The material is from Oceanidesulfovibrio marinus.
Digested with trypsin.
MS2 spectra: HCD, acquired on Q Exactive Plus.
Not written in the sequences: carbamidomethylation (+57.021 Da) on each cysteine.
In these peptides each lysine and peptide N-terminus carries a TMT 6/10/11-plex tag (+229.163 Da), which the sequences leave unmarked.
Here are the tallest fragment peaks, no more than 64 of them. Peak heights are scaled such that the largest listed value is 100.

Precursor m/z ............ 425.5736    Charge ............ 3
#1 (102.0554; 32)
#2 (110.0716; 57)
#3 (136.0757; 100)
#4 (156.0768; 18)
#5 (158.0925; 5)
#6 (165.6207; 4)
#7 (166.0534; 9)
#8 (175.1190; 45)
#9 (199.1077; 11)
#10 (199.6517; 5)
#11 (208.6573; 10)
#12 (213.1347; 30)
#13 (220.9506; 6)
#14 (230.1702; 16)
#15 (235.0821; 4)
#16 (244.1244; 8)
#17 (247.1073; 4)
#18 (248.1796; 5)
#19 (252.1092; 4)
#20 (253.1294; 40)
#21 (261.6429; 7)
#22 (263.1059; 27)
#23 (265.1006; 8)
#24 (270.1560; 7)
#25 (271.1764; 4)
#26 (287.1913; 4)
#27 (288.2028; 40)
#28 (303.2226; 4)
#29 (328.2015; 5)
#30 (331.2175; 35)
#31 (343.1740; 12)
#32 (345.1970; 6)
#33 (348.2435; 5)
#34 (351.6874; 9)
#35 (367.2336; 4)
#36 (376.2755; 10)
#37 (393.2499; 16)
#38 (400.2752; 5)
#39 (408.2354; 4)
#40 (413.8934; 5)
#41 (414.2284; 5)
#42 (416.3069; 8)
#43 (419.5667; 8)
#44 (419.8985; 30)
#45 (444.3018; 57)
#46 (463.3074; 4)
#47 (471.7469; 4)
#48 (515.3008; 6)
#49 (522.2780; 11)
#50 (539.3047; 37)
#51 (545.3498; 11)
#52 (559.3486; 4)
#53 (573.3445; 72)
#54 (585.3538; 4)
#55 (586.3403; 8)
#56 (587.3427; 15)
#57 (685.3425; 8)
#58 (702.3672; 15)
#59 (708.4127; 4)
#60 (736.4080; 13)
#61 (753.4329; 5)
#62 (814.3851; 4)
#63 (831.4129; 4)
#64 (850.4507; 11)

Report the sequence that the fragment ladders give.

The 3+ precursor at m/z 425.5736 corresponds to a neutral mass of 1273.699 Da.

Stepping through the y ions from the C-terminus, beginning from water plus a proton (19.018):
y1 175.1190: +156.1012 = R
y2 288.2028: +113.0838 = L/I
y4 539.3047: +251.1019 = a gap that may be H + N (this step gives no order)
y5 702.3672: +163.0625 = Y
y6 831.4129: +129.0457 = E
From the last y ion up to MH+: 443.29 = a gap that may be L/I + T, after taking off the terminal +229.16 (this step gives no order)

We read the b series from the N-terminus, starting from a proton (1.007):
b1 331.2175: +330.2102 = T with the terminal +229.16
b2 444.3018: +113.0843 = L/I
b3 573.3445: +129.0427 = E
b4 736.4080: +163.0635 = Y
b5 850.4507: +114.0427 = N
From the last b ion to the whole peptide (MH+, less water): 406.24 = a gap (residues unknown)

Between the cleavages of b 850.4507 and y 288.2028, by the precursor mass: 137.06 = H

The spectrum matches TIEYNHLR, whose calculated mass is 1273.698 Da. The masses do not tell L from I, so that choice is not read from the ladders.

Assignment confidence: almost certain
Ions assigned: {"102.06": "imm E", "110.07": "imm H", "136.08": "imm Y", "158.09": "y1-NH3", "175.12": "y1", "213.13": "y3^2", "230.17": "intact tag", "252.11": "NH internal", "261.64": "y4-NH3^2", "270.16": "y4^2", "271.18": "y2-NH3", "288.20": "y2", "303.22": "a1", "331.22": "b1", "343.17": "y5-NH3^2", "351.69": "y5^2", "408.24": "y3-NH3", "416.31": "a2", "419.57": "prec-H2O^3", "419.90": "prec-NH3^3", "444.30": "b2", "522.28": "y4-NH3", "539.30": "y4", "545.35": "a3", "573.34": "b3", "685.34": "y5-NH3", "702.37": "y5", "708.41": "a4", "736.41": "b4", "814.39": "y6-NH3", "831.41": "y6", "850.45": "b5"}